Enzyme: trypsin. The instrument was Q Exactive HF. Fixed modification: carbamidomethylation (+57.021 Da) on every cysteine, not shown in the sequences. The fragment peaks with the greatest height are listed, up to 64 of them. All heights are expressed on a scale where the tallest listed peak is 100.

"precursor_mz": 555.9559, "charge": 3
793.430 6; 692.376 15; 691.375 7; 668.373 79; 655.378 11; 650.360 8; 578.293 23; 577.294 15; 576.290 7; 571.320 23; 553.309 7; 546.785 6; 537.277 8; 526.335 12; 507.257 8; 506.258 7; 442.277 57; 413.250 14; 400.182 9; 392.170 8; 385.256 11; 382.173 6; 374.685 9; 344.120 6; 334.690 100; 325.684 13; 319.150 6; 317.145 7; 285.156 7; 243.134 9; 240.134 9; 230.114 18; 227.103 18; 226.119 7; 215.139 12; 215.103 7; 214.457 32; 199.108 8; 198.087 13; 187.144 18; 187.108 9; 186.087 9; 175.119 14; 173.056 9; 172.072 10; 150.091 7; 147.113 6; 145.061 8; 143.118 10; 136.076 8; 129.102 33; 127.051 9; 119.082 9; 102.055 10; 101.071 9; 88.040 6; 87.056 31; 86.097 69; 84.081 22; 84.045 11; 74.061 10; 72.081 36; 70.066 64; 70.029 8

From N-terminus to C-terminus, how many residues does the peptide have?
16 residues in total.

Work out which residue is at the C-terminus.
Arginine, symbol R.

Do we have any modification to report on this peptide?
None.

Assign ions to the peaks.
175.119 [y1 +R] | 385.256 [y3 +PI] | 442.277 [y4 +G] | 571.320 [y5 +E] | 668.373 [y6 +P] | 334.690 [y6²⁺] | 413.250 [b4] | 526.335 [b5 +L] | 655.378 [b6 +E] | 553.309 [y5-H2O] | 650.360 [y6-H2O] | 325.684 [y6-H2O²⁺] | 240.134 [b2-NH3] | 145.061 [int GD-CO] | 172.072 [int GN] | 173.056 [int GD] | 186.087 [int QG] | 199.108 [int PE-CO] | 215.139 [int LE-CO] | 227.103 [int PE] | 243.134 [int LE] | 285.156 [int QGV] | 344.120 [int GDGN] | 70.066 [Imm-P] | 72.081 [Imm-V] | 84.045 [Imm-E-H2O] | 84.081 [Imm-K-NH3] | 86.097 [Imm-L/I] | 87.056 [Imm-N] | 88.040 [Imm-D] | 101.071 [Imm-Q] | 102.055 [Imm-E]

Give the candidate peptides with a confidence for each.
KQGVLEGDGNPEGPIR
Estimated probability: 0.99